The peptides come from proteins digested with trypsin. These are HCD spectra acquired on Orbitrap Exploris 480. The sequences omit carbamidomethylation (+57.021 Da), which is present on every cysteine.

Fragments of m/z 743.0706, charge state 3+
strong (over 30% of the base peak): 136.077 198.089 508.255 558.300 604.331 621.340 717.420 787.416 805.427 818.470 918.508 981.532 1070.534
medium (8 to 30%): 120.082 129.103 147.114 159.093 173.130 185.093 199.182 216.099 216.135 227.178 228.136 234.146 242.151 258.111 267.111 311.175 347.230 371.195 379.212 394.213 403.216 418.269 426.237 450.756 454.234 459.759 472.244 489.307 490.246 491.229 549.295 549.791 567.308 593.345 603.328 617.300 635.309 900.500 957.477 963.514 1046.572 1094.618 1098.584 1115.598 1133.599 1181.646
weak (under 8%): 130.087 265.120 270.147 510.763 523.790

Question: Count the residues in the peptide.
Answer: Peptide length = 20 residues.

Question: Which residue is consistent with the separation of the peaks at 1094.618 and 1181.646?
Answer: With a residue mass of 87.032, serine (S) matches the gap of 87.028.

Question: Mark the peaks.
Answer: 147.114 y1; 234.146 y2; 347.230 y3; 418.269 y4; 489.307 y5; 604.331 y6; 717.420 y7; 818.470 y8; 981.532 y9; 1094.618 y10; 1181.646 y11; 242.151 b2; 379.212 b3; 508.255 b4; 621.340 b5; 311.175 b5++; 805.427 b7; 403.216 b7++; 918.508 b8; 459.759 b8++; 1046.572 b9; 523.790 b9++; 1133.599 b10; 567.308 b10++; 129.103 y1-H2O; 130.087 y1-NH3; 216.135 y2-H2O; 963.514 y9-H2O; 490.246 b4-H2O; 491.229 b4-NH3; 603.328 b5-H2O; 787.416 b7-H2O; 394.213 b7-H2O++; 900.500 b8-H2O; 450.756 b8-H2O++; 1115.598 b10-H2O; 558.300 b10-H2O++; 593.345 a5; 185.093 PS internal; 198.089 QS-H2O internal; 216.099 QS internal; 258.111 DAA internal; 265.120 YT internal; 267.111 HE internal; 371.195 LDAA internal; 426.237 PSLQ internal; 136.077 immonium Y

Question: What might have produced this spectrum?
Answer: {"QLHEIPSLQSIYTLDAAISK": "99%"}

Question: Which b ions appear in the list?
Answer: b2, b3, b4, b5, b7, b8, b9 and b10.

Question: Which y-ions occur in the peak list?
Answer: y1, y2, y3, y4, y5, y6, y7, y8, y9, y10 and y11.

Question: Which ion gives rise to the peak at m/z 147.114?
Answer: Identity of m/z 147.114: y1 - the last residue (K), charge 1+.

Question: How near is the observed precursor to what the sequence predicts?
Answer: We calculate m/z 743.0705, so the error is +0.2 ppm.